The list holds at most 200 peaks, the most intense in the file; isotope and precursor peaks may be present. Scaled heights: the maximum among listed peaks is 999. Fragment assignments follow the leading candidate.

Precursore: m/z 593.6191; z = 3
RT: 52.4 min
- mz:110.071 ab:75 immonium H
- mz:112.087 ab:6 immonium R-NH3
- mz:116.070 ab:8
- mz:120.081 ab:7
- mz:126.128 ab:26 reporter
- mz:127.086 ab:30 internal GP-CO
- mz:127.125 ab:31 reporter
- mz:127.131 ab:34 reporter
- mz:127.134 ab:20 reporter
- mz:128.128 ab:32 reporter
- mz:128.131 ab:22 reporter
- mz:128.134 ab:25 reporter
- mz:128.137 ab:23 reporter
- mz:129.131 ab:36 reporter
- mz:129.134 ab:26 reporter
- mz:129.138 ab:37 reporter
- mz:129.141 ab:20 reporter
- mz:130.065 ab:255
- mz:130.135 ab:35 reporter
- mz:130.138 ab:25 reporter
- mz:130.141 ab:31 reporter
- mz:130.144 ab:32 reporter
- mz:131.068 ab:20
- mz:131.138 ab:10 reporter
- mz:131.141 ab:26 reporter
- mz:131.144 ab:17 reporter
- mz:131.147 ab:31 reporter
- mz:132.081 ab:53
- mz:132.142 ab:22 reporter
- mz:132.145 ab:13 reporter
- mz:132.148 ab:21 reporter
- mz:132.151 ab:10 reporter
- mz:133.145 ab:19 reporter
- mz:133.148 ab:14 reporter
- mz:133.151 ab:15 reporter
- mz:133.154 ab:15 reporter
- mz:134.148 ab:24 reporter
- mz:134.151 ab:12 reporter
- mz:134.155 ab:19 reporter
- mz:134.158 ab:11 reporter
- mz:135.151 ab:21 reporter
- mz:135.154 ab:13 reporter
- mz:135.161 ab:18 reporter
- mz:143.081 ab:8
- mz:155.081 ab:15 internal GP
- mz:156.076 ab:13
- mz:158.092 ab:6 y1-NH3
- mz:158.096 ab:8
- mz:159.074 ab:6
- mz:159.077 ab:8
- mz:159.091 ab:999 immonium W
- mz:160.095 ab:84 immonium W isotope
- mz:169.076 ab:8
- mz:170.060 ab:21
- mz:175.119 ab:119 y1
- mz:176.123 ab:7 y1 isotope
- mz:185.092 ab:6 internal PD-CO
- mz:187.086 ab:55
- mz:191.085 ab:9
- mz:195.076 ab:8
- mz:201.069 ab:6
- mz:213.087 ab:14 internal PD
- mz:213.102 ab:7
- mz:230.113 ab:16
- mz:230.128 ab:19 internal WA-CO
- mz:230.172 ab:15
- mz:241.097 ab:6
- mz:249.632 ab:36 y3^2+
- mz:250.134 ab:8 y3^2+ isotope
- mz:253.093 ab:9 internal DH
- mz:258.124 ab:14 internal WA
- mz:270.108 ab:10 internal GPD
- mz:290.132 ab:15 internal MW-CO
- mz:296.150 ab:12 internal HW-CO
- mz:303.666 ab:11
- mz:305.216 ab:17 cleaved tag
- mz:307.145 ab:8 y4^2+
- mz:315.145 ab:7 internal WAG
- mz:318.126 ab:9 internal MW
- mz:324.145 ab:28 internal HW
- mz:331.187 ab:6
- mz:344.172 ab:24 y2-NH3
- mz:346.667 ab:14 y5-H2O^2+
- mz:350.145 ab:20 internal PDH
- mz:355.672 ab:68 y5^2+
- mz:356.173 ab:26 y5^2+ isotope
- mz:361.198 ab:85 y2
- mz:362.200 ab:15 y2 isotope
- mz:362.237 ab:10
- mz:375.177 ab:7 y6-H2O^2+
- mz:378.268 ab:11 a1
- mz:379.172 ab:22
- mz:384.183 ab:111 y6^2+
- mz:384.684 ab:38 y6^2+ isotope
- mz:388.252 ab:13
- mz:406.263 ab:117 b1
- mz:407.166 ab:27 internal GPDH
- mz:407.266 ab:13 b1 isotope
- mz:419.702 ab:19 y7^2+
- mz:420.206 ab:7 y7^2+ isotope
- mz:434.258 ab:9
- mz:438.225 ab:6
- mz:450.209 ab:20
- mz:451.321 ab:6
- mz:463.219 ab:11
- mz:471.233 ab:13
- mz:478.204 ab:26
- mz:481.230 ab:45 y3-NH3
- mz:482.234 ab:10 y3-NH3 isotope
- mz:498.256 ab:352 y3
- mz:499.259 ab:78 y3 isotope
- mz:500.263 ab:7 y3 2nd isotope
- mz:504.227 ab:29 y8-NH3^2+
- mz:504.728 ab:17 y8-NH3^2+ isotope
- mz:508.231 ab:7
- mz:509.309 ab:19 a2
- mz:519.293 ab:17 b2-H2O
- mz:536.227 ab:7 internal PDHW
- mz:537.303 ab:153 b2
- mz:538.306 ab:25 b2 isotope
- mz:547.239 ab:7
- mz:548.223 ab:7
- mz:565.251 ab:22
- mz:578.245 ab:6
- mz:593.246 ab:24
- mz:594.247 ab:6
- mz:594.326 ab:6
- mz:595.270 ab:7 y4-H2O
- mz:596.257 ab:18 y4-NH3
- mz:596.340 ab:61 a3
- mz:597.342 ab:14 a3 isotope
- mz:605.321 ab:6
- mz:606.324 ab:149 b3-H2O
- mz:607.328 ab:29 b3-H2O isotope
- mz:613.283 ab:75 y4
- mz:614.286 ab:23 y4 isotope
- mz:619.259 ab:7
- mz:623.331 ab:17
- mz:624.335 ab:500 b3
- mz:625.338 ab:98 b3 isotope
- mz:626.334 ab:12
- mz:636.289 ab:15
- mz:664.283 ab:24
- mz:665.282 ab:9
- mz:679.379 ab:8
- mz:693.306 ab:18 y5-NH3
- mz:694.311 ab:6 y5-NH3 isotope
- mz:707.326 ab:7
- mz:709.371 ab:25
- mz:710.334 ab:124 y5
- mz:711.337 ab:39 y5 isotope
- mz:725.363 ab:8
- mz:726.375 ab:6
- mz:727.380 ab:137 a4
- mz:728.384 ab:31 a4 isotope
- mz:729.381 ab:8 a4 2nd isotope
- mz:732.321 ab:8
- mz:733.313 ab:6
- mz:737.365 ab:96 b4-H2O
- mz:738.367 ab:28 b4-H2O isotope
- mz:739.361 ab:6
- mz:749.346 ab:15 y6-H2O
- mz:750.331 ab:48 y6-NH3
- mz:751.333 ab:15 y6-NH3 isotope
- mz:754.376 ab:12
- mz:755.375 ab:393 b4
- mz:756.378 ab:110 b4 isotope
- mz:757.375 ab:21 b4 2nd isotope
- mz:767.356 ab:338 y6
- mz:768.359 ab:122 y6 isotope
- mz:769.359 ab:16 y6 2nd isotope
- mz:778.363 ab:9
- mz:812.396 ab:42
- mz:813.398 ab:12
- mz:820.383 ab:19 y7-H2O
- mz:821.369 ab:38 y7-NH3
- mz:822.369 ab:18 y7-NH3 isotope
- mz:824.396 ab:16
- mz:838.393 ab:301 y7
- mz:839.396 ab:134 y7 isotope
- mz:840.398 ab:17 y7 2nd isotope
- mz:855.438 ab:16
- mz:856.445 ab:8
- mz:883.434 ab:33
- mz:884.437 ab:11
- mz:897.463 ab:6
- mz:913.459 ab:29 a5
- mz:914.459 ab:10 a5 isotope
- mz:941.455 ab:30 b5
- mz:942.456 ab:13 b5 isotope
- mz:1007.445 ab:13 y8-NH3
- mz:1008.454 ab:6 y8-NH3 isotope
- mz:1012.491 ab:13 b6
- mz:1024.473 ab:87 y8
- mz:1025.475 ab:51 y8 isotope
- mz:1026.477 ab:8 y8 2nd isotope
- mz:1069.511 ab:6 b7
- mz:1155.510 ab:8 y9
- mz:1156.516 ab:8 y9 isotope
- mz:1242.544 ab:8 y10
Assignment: (+304.21)-TMSMWAGPDHWR
Match confidence: 0.99
PTMs: a TMTpro tag on the N-terminus
Monoisotopic mass: 1777.8353 Da
Matched intensity: 86%
Cleavages seen: 11 of 11
Source protein: Condensin complex subunit 2 (NCAPH, Q15003)
Location: 435-446
Precursor neutral mass: 1777.835 Da
Stretches of unproven order: none

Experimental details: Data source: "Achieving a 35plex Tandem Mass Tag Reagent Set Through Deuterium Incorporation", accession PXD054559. Taxon: Homo sapiens. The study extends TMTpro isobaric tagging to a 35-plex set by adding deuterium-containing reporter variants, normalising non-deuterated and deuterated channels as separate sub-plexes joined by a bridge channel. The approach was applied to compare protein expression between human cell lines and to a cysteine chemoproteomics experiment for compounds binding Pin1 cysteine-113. The sample: material: cells. Proteins were cut into peptides with trypsin. The spectra were recorded with HCD fragmentation.